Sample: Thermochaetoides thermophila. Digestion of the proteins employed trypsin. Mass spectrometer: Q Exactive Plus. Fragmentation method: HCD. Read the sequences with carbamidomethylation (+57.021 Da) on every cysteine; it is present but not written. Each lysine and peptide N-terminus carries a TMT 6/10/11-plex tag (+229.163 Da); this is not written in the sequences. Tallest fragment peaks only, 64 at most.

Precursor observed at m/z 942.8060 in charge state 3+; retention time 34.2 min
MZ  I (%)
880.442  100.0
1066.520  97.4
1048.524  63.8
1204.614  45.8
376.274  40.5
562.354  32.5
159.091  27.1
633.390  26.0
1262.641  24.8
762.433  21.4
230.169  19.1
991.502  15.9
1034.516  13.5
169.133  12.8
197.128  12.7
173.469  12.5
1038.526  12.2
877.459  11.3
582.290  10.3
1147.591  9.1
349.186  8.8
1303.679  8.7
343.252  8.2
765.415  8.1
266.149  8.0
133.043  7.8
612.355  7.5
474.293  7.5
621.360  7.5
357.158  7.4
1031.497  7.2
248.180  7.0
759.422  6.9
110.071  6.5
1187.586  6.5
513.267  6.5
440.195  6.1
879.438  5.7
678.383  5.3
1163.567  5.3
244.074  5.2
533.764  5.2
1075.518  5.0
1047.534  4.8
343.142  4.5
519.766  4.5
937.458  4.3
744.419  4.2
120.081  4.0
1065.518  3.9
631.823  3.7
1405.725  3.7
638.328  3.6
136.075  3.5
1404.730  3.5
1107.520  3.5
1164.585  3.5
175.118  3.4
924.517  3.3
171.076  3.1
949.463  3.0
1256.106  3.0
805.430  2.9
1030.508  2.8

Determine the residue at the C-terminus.
Lysine [K].

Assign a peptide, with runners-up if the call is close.
IMFGSDWPVCTVGVGNDEAWK
How sure: 0.99

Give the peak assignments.
376.274 -> y1 | 562.354 -> y2 | 633.390 -> y3 | 762.433 -> y4 | 877.459 -> y5 | 991.502 -> y6 | 1048.524 -> y7 | 1147.591 -> y8 | 1204.614 -> y9 | 1303.679 -> y10 | 1404.730 -> y11 | 1031.497 -> y16++ | 343.252 -> b1 | 474.293 -> b2 | 621.360 -> b3 | 678.383 -> b4 | 765.415 -> b5 | 880.442 -> b6 | 1066.520 -> b7 | 1163.567 -> b8 | 1262.641 -> b9 | 744.419 -> y4-H2O | 1030.508 -> y7-H2O | 1187.586 -> y9-NH3 | 1038.526 -> a7 | 169.133 -> int(PV-CO) | 197.128 -> int(PV) | 357.158 -> int(PVC) | 120.081 -> imm. F | 133.043 -> imm. C(cam) | 159.091 -> imm. W | 230.169 -> tag ion | 1405.725 -> y11 isotope

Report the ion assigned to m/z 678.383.
The signal at m/z 678.383 is annotated b4: the first 4 residues (IMFG), charge 1+.

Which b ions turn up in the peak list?
b1, b2, b3, b4, b5, b6, b7, b8 and b9.

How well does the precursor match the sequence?
Calc. m/z 942.8047, error +1.4 ppm.

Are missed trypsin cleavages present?
No missed cleavages.